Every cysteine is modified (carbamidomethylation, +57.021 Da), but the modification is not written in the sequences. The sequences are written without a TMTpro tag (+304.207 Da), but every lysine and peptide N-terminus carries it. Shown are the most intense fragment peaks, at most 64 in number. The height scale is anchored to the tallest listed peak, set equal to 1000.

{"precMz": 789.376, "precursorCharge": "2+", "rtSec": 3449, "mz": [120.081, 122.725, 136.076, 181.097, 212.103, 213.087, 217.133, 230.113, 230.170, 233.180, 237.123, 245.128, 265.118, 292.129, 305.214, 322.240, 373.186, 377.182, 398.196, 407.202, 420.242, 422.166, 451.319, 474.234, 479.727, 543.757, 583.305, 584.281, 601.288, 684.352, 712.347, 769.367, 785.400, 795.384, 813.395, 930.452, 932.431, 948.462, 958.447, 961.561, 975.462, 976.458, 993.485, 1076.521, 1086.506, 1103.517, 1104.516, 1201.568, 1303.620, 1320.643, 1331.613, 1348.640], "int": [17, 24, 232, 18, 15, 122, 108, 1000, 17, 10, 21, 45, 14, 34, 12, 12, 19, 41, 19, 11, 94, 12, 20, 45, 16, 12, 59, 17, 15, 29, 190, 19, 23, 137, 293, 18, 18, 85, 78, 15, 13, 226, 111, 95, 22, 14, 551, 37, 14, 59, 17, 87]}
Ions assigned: 120.081 (imm(F)); 136.076 (imm(Y)); 212.103 (y2-H2O); 213.087 (y2-NH3); 217.133 (PF-CO internal); 230.113 (y2); 237.123 (TY-CO internal); 245.128 (PF internal); 265.118 (TY internal); 292.129 (YQ internal); 305.214 (tag ion); 373.186 (QPF internal); 377.182 (y3); 420.242 (b1); 474.234 (y4); 583.305 (b2); 684.352 (a3); 712.347 (b3); 785.400 (a4); 795.384 (b4-H2O); 813.395 (b4); 948.462 (a5); 958.447 (b5-H2O); 976.458 (b5); 1076.521 (a6); 1086.506 (b6-H2O); 1104.516 (b6); 1201.568 (b7); 1320.643 (a8); 1331.613 (b8-NH3); 1348.640 (b8)
Interpretation: DYETYQPFPN
Confidence: secure, 99%
Next best: n/a
PTMs: only the fixed ones; Elemental formula: C67[13C]7H101N13[15N]2O23; Calculated mass: 1576.7370 Da; Matched intensity: 90%; Bond coverage: 8 of 9; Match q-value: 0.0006; Protein's organism: Mus musculus; Neutral mass: 1576.737 Da; Order not shown by the fragments: P9-N10

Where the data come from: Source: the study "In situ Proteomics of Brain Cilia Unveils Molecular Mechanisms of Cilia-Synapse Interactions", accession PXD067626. Taxon: Mus musculus. Streptavidin bead enrichment of biotinylated proteins, on-bead trypsin digestion, TMTpro labelling, pooling, high-pH reversed-phase fractionation (6 or 12 fractions); nanoLC on Accucore C18 with FAIMS on Orbitrap Exploris 480 or Ascend, HCD MS2. The protease here was trypsin. The peptide ions were fragmented by HCD.